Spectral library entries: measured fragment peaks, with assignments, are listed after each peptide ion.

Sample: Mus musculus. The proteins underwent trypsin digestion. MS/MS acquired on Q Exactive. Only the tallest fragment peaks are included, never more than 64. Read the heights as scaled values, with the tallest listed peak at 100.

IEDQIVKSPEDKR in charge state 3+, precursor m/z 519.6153
110.071 30
120.081 14
129.102 84
131.082 23
133.043 29
147.112 24
159.077 18
167.082 15
175.119 82 y1+
201.123 31
215.139 60 a2+
225.096 16
244.093 65
253.094 70
262.085 15
303.214 100 y2+
322.672 17 y5++
357.176 17 int(DQI)
370.688 18
387.273 26
440.208 32
589.332 94
644.335 23 y5+
718.376 67
731.376 53 y6+
784.349 87
859.452 43 y7+
878.410 29
958.530 22 y8+
Assignment confidence: high, 99%